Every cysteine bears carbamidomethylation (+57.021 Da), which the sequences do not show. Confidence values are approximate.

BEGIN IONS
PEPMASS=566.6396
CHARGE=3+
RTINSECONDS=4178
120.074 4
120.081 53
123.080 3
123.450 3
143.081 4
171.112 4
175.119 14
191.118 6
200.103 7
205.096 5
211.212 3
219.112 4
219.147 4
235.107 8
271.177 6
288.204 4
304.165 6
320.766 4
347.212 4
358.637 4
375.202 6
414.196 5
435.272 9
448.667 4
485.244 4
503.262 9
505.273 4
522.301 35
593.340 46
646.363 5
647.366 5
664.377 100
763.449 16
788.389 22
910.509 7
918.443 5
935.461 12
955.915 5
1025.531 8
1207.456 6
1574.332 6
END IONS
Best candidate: FGVAQGIDFVAASFIR [0.99]
Molecular formula: C80H120N20O21; Calculated mass: 1696.8937 Da; Precursor mass error: +1.9 ppm; Organism: Pseudoramibacter alactolyticus; Neutral mass: 1696.897 Da
Assignments:
mz,ion
120.081,F immonium
143.081,AA internal
171.112,VA internal
175.119,y1
200.103,AQ internal
205.096,b2
235.107,SF internal
271.177,y2-NH3
288.204,y2
304.165,b3
375.202,b4
414.196,QGID internal
435.272,y3
485.244,b5-H2O
503.262,b5
505.273,y4-NH3
522.301,y4
593.340,y5
646.363,y6-H2O
664.377,y6
763.449,y7
788.389,b8
910.509,y8
918.443,b9-NH3
935.461,b9
1025.531,y9

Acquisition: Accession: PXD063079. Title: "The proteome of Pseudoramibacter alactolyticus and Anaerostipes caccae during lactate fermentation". Species in the dataset: Anaerostipes caccae and Pseudoramibacter alactolyticus. Protein cleavage by trypsin. The measurements used Q Exactive as the mass spectrometer and HCD for fragmentation.